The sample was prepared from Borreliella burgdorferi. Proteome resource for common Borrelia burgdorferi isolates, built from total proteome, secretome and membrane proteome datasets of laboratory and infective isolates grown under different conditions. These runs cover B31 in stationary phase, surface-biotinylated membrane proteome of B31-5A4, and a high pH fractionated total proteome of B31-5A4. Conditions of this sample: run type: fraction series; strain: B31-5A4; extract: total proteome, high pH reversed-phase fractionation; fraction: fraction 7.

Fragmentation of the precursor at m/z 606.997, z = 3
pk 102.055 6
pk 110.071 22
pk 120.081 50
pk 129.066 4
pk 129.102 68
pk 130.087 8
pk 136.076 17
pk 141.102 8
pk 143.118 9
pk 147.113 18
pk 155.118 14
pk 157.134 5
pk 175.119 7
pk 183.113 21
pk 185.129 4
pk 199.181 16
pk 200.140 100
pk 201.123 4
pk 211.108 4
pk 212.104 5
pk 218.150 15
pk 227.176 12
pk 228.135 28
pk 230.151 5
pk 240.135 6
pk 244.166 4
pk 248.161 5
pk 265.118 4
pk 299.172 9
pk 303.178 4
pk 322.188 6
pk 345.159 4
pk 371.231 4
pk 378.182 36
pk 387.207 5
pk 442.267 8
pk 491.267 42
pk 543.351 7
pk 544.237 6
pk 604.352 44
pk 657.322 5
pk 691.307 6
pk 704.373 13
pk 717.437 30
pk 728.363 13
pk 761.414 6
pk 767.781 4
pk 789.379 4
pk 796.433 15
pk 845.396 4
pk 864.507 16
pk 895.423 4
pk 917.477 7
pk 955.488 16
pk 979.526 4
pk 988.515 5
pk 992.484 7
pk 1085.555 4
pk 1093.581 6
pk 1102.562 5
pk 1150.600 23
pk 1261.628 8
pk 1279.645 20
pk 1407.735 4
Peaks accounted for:
147.113 y1 +K
218.150 y2 +A
378.182 y3 +C(+57.02)
491.267 y4 +L
604.352 y5 +I
717.437 y6 +L
864.507 y7 +F
979.526 y8 +D
1093.581 y9 +N
1150.600 y10 +G
1279.645 y11 +E
1407.735 y12 +K
704.373 y12^2
796.433 y14^2 +AL
228.135 b2 +NI
299.172 b3 +A
955.488 b9
1102.562 b10 +F
129.102 y1-H2O
130.087 y1-NH3
201.123 y2-NH3
1261.628 y11-H2O
211.108 b2-NH3
200.140 a2
157.134 int(IA-CO)
185.129 int(IA)
199.181 int(LI-CO)
227.176 int(LI)
345.159 int(LC(+57.02)A)
371.231 int(LKE)
387.207 int(ILC(+57.02))
442.267 int(ALKE)
102.055 E immonium
120.081 F immonium
Putative IDs:
* NIALKEGNDFLILC(+57.02)AK, probability 0.99
Chemical formula: C81H135N21O24S; Monoisotopic mass: 1817.9710 Da; Intensity explained: 74%; Cleavages seen: 14 of 15; Residues whose order the peaks leave open: N1-I2